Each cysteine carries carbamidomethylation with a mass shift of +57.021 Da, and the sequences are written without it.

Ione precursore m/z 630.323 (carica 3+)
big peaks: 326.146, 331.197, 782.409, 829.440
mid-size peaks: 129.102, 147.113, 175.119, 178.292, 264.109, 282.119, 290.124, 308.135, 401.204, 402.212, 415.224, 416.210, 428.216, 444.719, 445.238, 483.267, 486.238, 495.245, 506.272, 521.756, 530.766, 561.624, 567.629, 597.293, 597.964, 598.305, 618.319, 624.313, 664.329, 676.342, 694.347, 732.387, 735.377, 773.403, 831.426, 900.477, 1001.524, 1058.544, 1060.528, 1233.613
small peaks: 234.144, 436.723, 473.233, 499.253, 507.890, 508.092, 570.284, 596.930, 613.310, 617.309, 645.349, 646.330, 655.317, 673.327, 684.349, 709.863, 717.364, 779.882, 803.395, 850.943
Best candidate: STHPVTAHGTAPSTVNPSK
Confidence: confident, 99%
Mods: none | Formula: C80H129N25O28 | Theoretical neutral mass: 1887.9439 Da | Matched intensity: 70% | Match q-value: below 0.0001 | Source protein: Nucleolar protein 8 (Nol8, Q3UHX0) | Location: 250-268 | Observed mass: 1887.947 Da | Order not shown by the fragments: S1-T2, P4-V5, T6-A7
Assigned peaks: y(1) = 147.11, y(2) = 234.14, y(3) = 331.20, y(4) = 445.24, y(6) = 645.35, y(7) = 732.39, y(8) = 829.44, y(8)++ = 415.22, y(9) = 900.48, y(10) = 1001.52, y(11) = 1058.54, y(12)++ = 598.31, y(14)++ = 684.35, y(16)++ = 782.41, y(17)++ = 850.94, y(17)+++ = 567.63, b(3) = 326.15, b(7) = 694.35, b(8)++ = 416.21, b(9)++ = 444.72, b(10)++ = 495.25, b(11)++ = 530.77, b(14)++ = 673.33, b(16)++ = 779.88, y(1)-H2O = 129.10, y(4)-NH3 = 428.22, y(16)-H2O++ = 773.40, b(3)-H2O = 308.14, b(7)-H2O = 676.34, b(10)-H2O++ = 486.24, b(11)-H2O++ = 521.76, b(12)-H2O++ = 570.28, precursor-H2O+++ = 624.31, internal-PSTVN = 499.25, internal-PVTAH = 506.27

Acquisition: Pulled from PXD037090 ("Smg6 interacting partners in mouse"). The origin of the sample is Mus musculus. Conditions of this sample: material: chromatoid body from testis; genotype: Smg6 germ-cell conditional knockout (Ngn3-Cre); extract: DDX4 immunoprecipitation (chromatoid body isolation). Peptides were generated by digestion with trypsin. Mass spectrometer LTQ Orbitrap Elite, fragmentation HCD.